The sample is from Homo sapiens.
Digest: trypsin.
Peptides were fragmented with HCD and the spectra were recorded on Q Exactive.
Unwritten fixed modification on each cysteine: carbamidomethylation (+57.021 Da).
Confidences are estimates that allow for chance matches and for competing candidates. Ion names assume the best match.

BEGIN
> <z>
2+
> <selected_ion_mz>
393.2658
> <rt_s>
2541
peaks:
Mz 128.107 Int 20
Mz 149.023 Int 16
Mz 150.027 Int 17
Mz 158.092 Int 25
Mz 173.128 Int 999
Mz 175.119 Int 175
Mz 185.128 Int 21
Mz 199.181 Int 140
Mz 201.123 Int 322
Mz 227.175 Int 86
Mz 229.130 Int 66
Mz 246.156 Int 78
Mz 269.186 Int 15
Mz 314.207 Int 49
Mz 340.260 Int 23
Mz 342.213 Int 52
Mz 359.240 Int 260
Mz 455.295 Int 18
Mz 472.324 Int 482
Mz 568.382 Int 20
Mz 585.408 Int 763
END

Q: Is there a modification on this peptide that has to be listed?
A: No modification to report.

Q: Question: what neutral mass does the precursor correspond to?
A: 784.517 Da, from (m/z − 1.00728) × 2.

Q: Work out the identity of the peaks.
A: 158.092: y1-NH3, 173.128: a2, 175.119: y1, 185.128: int LA, 199.181: int LL-CO, 201.123: b2, 227.175: int LL, 229.130: y2-NH3, 246.156: y2, 314.207: b3, 340.260: int LLL, 342.213: y3-NH3, 359.240: y3, 455.295: y4-NH3, 472.324: y4, 568.382: y5-NH3, 585.408: y5

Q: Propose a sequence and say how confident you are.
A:
#1 SLLLLAR - high, 99%

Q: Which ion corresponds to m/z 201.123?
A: m/z 201.123: b2, the first 2 residues (SL), charge 1+.

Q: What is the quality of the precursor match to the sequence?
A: The mass error is 0.0 ppm, as the calculated m/z is 393.2658.

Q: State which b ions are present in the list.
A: b2 and b3.

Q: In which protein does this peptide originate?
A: Carboxypeptidase N subunit 2 (CPN2, P22792), residues 11 to 17; it is shared, with other genes numbering 1.